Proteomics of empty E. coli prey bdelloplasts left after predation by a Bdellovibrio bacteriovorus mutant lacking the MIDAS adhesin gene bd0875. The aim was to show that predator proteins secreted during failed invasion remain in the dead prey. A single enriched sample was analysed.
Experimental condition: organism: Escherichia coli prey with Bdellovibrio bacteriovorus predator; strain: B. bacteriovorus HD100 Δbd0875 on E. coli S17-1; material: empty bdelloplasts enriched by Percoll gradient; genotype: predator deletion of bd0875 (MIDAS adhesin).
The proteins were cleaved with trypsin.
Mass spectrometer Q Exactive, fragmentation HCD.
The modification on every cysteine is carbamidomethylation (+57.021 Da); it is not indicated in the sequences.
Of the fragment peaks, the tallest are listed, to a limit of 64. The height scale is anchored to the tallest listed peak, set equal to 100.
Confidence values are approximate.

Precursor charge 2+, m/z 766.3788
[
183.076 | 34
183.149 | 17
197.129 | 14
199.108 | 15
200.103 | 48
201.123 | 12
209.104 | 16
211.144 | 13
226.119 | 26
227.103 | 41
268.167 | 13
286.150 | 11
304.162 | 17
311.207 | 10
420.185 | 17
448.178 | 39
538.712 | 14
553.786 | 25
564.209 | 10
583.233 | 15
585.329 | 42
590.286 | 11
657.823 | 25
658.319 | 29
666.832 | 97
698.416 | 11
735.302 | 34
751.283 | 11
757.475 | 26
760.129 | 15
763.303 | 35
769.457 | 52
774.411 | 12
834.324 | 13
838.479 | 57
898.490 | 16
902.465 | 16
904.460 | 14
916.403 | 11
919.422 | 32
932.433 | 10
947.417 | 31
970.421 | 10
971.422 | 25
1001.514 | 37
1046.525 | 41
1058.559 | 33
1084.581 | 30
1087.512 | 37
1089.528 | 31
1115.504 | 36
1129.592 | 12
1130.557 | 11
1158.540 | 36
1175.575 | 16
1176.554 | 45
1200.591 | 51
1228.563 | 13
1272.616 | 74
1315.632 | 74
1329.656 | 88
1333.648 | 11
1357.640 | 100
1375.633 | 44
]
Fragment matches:
* 183.08 = b2-NH3+
* 200.10 = b2+
* 286.15 = y2-H2O+
* 304.16 = y2+
* 420.19 = a4+
* 448.18 = b4+
* 585.33 = y5+
* 657.82 = y11-H2O++
* 658.32 = y11-NH3++
* 666.83 = y11++
* 698.42 = y6+
* 735.30 = a6+
* 763.30 = b6+
* 769.46 = y7+
* 834.32 = b7+
* 898.49 = y8+
* 919.42 = a8+
* 947.42 = b8+
* 1084.58 = y9+
* 1087.51 = a10+
* 1115.50 = b10+
* 1315.63 = y11-NH3+
* 1357.64 = b12+
Top candidate: AQPEWEALPAIER with a sodium ion in place of a proton (+21.982 Da) (unlocalised), 90%